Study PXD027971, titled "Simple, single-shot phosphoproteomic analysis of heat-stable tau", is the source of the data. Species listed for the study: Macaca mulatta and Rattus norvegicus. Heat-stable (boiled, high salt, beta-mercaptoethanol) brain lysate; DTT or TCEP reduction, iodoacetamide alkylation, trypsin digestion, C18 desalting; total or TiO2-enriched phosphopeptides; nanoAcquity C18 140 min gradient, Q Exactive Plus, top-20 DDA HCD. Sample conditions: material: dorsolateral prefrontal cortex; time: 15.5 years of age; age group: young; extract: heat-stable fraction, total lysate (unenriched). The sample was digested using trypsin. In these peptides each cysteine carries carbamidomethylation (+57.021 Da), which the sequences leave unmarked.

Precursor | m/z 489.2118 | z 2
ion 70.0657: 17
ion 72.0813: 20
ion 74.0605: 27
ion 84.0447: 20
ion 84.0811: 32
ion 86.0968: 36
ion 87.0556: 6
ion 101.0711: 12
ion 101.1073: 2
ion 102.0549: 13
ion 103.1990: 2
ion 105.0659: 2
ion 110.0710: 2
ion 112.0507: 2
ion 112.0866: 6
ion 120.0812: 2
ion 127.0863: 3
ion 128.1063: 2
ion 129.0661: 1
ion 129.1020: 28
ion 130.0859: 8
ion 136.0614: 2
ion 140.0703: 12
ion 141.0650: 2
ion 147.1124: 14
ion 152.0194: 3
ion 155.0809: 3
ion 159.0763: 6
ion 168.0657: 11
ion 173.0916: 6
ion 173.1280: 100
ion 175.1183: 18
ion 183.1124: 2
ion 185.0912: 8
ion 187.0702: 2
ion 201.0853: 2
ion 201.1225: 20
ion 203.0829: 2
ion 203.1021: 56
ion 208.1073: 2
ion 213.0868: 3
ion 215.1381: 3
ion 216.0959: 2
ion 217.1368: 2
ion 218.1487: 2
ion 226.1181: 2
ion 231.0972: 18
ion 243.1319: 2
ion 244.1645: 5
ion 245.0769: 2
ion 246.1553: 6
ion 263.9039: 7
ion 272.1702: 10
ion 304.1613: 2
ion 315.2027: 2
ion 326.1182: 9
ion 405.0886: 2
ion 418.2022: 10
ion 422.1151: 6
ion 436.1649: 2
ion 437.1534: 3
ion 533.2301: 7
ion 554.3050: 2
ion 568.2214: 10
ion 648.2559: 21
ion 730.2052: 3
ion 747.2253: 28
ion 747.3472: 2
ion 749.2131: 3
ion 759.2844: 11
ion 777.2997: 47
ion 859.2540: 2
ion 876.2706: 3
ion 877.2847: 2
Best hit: SLEDDNER
Estimated probability: 99%
Modifications: none
Formula: C37H60N12O19
Precursor error: -0.7 ppm
Matched intensity: 43%
Observed mass: 976.409 Da
Ions assigned:
| m/z | ion |
|---|---|
| 84.0447 | immonium E-H2O |
| 86.0968 | immonium L/I |
| 87.0556 | immonium N |
| 102.0549 | immonium E |
| 112.0866 | immonium R-NH3 |
| 173.1280 | a2 |
| 175.1183 | y1 |
| 183.1124 | b2-H2O |
| 201.1225 | b2 |
| 304.1613 | y2 |
| 418.2022 | y3 |
| 533.2301 | y4 |
| 648.2559 | y5 |
| 759.2844 | y6-H2O |
| 777.2997 | y6 |